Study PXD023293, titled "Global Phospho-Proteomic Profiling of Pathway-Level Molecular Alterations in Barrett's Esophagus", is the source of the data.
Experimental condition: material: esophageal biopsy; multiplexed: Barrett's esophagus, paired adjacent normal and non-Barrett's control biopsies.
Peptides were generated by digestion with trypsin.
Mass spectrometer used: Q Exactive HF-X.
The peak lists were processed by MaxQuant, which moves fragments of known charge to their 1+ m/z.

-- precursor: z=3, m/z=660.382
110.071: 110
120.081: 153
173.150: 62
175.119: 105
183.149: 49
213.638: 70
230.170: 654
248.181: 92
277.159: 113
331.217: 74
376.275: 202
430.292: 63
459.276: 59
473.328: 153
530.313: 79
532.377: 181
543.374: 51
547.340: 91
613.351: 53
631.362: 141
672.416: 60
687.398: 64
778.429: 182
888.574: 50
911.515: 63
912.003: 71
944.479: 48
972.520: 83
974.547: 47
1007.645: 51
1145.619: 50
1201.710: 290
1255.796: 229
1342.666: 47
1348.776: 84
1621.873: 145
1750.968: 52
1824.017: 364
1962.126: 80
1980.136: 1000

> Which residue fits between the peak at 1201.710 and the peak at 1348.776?
The separation is 147.066, consistent with phenylalanine (F) at residue mass 147.068.

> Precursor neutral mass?
Applying (m/z − 1.00728) × 3 yields 1978.124 Da.

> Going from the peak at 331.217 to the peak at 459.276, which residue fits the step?
The residue mass of glutamine (Q) is 128.059, which matches the gap of 128.059.

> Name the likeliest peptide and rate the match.
(tmt)-TQATFPISSLGDRK(tmt) [99%]

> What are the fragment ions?
immonium F = 120.081, cleaved tag = 230.170, b1 = 331.217, y1 = 376.275, b2 = 459.276, b3 = 530.313, y2 = 532.377, b4-H2O = 613.351, b4 = 631.362, y4-NH3 = 687.398, b5 = 778.429, y7-NH3 = 974.547, y9 = 1201.710, y10 = 1348.776

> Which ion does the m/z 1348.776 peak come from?
m/z 1348.776 is y10: the last 10 residues (FPISSLGDRK), charge 1+.

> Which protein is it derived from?
Protein 4.2 (EPB42, P16452), residues 75 to 88.